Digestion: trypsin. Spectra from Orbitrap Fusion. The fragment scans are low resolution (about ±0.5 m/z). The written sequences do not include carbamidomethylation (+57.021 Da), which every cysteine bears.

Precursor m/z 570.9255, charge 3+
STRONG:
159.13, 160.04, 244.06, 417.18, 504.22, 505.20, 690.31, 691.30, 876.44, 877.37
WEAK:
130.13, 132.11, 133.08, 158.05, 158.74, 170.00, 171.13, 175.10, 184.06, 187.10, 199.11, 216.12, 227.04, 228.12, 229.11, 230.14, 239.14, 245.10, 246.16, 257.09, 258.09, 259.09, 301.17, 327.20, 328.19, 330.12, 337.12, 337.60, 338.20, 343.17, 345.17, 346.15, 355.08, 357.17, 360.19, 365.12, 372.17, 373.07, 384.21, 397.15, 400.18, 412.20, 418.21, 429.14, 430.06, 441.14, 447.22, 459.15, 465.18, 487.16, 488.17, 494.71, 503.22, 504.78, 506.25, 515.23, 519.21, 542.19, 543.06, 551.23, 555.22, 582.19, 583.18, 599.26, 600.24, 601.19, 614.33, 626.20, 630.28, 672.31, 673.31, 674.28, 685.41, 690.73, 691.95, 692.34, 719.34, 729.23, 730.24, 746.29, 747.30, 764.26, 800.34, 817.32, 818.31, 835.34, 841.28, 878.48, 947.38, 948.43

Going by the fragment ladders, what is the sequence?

Precursor neutral mass is 1709.755 Da (m/z 570.9255, charge state 3+).

With water plus a proton (19.018) as the starting point, the y ladder from the C-terminus reads:
y1 175.10: +156.08 = R
y2 246.16: +71.06 = A
y3 360.19: +114.03 = N
y4 417.18: +56.99 = G
y5 504.22: +87.04 = S
y6 690.31: +186.09 = W
y7 876.44: +186.13 = W
y8 947.38: +70.94 = A
Remainder from the last y ion to MH+: 763.38 = unidentified residues

b series, N-terminal end first, starting from the mass of a proton (1.007):
b2 244.06: +243.05 = a mass that would fit D + K/Q, or E + N, or G + W, or R + S
b3 372.17: +128.11 = K/Q
b4 459.15: +86.98 = S
b? 764.26: +305.11 = unidentified residues
b? 835.34: +71.08 = A

Reading, N- to C-terminus: <gap 243.05>(K/Q)S<gap 305.11>AWWSGNAR (unresolved stretches are given as masses).

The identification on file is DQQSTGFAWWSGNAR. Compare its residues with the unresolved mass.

- DQ: calculated 243.086, observed 243.05
- TGF: calculated 305.138, observed 305.11
Calculated mass 1709.755 Da; observed 1709.755 Da.

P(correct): 99%
Identified fragments:
159.13	immonium W
175.10	y1
227.04	b2-NH3
244.06	b2
246.16	y2
355.08	b3-NH3
360.19	y3
372.17	b3
417.18	y4
441.14	b4-H2O
459.15	b4
487.16	y5-NH3
504.22	y5
542.19	b5-H2O
599.26	b6-H2O
600.24	b6-NH3
672.31	y6-H2O
690.31	y6
764.26	b7
818.31	b8-NH3
835.34	b8
876.44	y7
877.37	y7 isotope
947.38	y8